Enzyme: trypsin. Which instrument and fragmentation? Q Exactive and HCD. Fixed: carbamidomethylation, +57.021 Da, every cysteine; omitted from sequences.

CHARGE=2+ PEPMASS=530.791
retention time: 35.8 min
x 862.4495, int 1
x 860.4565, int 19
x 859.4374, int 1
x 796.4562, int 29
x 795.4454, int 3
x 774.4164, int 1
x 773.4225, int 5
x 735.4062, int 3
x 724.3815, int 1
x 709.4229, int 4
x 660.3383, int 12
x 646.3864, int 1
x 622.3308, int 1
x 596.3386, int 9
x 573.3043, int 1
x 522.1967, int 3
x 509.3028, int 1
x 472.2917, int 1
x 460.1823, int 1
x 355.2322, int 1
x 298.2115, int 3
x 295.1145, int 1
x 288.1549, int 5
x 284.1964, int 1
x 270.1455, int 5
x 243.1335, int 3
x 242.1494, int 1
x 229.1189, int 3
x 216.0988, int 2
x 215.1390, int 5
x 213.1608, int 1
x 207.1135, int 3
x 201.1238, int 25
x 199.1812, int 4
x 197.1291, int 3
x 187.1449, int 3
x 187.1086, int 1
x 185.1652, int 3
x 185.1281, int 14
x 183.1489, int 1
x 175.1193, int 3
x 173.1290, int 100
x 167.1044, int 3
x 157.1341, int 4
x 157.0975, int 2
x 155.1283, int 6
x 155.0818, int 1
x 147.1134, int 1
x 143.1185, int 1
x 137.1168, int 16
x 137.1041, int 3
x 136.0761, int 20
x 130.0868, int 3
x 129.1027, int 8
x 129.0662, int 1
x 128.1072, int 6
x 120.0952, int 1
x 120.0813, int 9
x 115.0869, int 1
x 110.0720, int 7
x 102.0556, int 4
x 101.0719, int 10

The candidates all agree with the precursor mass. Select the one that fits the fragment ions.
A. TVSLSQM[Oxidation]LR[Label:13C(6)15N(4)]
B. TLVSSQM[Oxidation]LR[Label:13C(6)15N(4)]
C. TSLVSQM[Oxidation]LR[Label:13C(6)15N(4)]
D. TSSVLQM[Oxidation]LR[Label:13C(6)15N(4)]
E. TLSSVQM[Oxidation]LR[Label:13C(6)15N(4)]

A
Matched ions (b and y): 8 for A, 5 for B, 4 for C, 3 for D and 4 for E.

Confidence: 99%
Interpreted peaks: a2 173.1290, y7-CH4SO 796.4562, b2 201.1238, y7 860.4565, y1 185.1281, y5 660.3383, immonium Q 101.0719, y5-CH4SO 596.3386, b3 288.1549, b3-H2O 270.1455, y6 773.4225, y6-CH4SO 709.4229, y2 298.2115, internal SQ 216.0988, y4 573.3043, internal VS 187.1086